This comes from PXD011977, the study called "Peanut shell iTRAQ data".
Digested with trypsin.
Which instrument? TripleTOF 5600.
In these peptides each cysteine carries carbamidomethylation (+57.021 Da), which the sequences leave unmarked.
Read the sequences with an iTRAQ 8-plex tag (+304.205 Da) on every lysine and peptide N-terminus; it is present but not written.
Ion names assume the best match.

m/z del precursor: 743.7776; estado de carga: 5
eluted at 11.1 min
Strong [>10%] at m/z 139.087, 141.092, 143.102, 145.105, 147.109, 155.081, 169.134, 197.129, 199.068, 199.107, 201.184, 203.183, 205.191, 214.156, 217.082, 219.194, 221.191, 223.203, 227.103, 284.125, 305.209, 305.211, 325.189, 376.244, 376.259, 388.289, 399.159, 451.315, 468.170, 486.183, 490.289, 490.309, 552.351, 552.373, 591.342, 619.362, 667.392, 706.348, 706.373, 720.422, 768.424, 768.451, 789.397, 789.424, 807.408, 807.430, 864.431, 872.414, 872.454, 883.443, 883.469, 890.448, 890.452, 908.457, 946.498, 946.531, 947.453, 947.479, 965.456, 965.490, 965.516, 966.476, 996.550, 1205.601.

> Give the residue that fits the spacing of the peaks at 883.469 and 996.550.
The spacing comes out at 113.081. That corresponds to leucine or isoleucine (L/I), residue mass 113.084.

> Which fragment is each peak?
y1 = 451.315; y2 = 552.373; y3 = 667.392; y4 = 768.451; y5 = 883.469; y6 = 996.550; b1 = 376.244; b2 = 490.289; b3 = 591.342; b4 = 706.373; b5 = 807.408; b6 = 908.457; b7 = 965.490; y3-H2O^2+ = 325.189; b5-H2O = 789.397; b6-H2O = 890.452; b7-H2O = 947.479; int. GPE = 284.125; int. TGEK = 720.422; whole tag = 305.211

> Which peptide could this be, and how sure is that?
ANTDTTGPENGSPETGEKPVQIDTDTK
Reliability: very strong, 99%
Competing matches: none

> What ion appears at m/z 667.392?
It is y3 at m/z 667.392: the last 3 residues (DTK), charge 1+.